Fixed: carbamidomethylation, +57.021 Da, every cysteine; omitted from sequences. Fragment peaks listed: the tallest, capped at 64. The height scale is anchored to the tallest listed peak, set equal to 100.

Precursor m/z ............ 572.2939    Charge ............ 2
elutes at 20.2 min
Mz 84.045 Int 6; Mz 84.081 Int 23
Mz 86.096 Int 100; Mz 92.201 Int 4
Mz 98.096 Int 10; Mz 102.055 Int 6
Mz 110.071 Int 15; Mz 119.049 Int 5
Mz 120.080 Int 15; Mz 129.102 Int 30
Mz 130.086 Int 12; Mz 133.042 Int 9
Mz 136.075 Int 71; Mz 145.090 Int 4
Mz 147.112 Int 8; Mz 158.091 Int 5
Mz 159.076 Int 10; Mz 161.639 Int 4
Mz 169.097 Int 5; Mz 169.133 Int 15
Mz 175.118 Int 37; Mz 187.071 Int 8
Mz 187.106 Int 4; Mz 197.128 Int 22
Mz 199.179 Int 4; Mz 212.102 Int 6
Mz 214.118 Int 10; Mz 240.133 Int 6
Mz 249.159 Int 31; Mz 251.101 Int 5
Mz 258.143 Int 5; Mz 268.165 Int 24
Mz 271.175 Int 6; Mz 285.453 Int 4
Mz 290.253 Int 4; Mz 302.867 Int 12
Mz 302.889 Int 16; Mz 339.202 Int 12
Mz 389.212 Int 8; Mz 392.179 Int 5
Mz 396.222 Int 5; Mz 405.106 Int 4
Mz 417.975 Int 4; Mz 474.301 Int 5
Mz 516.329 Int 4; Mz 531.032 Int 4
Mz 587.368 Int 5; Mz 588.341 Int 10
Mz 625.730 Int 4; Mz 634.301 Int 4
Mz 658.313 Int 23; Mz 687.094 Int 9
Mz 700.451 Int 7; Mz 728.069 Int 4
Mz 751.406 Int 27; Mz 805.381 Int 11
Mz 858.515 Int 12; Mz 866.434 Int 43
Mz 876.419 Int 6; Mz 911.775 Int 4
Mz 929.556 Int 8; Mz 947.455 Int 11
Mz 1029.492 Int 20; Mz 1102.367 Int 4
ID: (+26)-VAAAFPGDVDR
Assignment confidence: very likely, 85%
Next best: none in contention
Calculated mass: 1142.5720 Da
Cleavages seen: 6 of 10
Neutral mass: 1142.573 Da
Marked peaks:
Mz 84.045 Int 6 = ?; Mz 84.081 Int 23 = ?
Mz 86.096 Int 100 = ?; Mz 92.201 Int 4 = ?
Mz 98.096 Int 10 = a1; Mz 102.055 Int 6 = ?
Mz 110.071 Int 15 = ?; Mz 119.049 Int 5 = ?
Mz 120.080 Int 15 = immonium F; Mz 129.102 Int 30 = ?
Mz 130.086 Int 12 = ?; Mz 133.042 Int 9 = ?
Mz 136.075 Int 71 = ?; Mz 145.090 Int 4 = ?
Mz 147.112 Int 8 = ?; Mz 158.091 Int 5 = y1-NH3
Mz 159.076 Int 10 = ?; Mz 161.639 Int 4 = ?
Mz 169.097 Int 5 = ?; Mz 169.133 Int 15 = a2
Mz 175.118 Int 37 = y1; Mz 187.071 Int 8 = ?
Mz 187.106 Int 4 = ?; Mz 197.128 Int 22 = b2
Mz 199.179 Int 4 = ?; Mz 212.102 Int 6 = ?
Mz 214.118 Int 10 = internal AAA; Mz 240.133 Int 6 = ?
Mz 249.159 Int 31 = ?; Mz 251.101 Int 5 = ?
Mz 258.143 Int 5 = ?; Mz 268.165 Int 24 = b3
Mz 271.175 Int 6 = ?; Mz 285.453 Int 4 = ?
Mz 290.253 Int 4 = ?; Mz 302.867 Int 12 = ?
Mz 302.889 Int 16 = ?; Mz 339.202 Int 12 = b4
Mz 389.212 Int 8 = y3; Mz 392.179 Int 5 = ?
Mz 396.222 Int 5 = ?; Mz 405.106 Int 4 = ?
Mz 417.975 Int 4 = ?; Mz 474.301 Int 5 = ?
Mz 516.329 Int 4 = ?; Mz 531.032 Int 4 = ?
Mz 587.368 Int 5 = ?; Mz 588.341 Int 10 = ?
Mz 625.730 Int 4 = ?; Mz 634.301 Int 4 = ?
Mz 658.313 Int 23 = y6; Mz 687.094 Int 9 = ?
Mz 700.451 Int 7 = ?; Mz 728.069 Int 4 = ?
Mz 751.406 Int 27 = ?; Mz 805.381 Int 11 = y7
Mz 858.515 Int 12 = ?; Mz 866.434 Int 43 = ?
Mz 876.419 Int 6 = y8; Mz 911.775 Int 4 = ?
Mz 929.556 Int 8 = ?; Mz 947.455 Int 11 = y9
Mz 1029.492 Int 20 = ?; Mz 1102.367 Int 4 = ?

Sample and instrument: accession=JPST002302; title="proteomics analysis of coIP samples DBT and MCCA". Taxonomy: Mus musculus. Conditions of this sample: genotype: wild type; treatment: anti-DBT antibody pull-down. Digestion protease: trypsin. Peptides were fragmented with HCD and the spectra were recorded on Q Exactive.